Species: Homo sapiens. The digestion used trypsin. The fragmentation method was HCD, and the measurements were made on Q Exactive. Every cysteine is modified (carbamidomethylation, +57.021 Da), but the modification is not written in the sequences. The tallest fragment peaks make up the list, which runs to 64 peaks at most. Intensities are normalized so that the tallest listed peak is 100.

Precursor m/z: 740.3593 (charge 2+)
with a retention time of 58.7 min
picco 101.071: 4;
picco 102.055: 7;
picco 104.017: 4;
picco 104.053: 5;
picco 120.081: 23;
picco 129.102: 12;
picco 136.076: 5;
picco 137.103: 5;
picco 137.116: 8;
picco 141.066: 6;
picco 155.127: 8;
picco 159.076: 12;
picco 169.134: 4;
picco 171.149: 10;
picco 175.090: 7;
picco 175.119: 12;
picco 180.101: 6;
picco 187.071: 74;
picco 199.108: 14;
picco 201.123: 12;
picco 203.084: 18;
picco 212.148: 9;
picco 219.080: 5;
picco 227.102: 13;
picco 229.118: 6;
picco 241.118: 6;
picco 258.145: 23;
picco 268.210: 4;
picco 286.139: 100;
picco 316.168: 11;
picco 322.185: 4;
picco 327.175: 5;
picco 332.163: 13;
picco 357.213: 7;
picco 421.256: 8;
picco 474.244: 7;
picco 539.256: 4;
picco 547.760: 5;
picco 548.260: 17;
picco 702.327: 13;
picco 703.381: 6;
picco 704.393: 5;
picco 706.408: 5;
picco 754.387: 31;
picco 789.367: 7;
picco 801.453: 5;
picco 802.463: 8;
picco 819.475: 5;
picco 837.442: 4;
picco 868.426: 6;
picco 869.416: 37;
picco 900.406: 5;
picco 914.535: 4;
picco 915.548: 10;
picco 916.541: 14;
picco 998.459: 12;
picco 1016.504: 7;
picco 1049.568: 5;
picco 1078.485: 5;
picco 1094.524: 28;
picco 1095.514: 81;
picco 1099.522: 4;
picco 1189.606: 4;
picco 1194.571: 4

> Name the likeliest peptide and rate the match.
1. GEVVPEN(deam)GFEVFR - 99%

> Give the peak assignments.
175.119,y(1)
322.185,y(2)
421.256,y(3)
754.387,y(6)
869.416,y(7)
998.459,y(8)
1095.514,y(9)
548.260,y(9)++
1194.571,y(10)
187.071,b(2)
286.139,b(3)
1078.485,y(9)-NH3
539.256,y(9)-H2O++
159.076,a(2)
258.145,a(3)
199.108,int PE-CO
201.123,int EV-CO
227.102,int PE
229.118,int EV
102.055,imm(E)
120.081,imm(F)

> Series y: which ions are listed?
y1, y2, y3, y6, y7, y8, y9 and y10.

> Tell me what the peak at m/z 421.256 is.
Peak m/z 421.256 -> y(3): the last 3 residues (VFR), charge 1+.

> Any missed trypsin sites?
The peptide contains none.

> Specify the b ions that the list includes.
b2 and b3.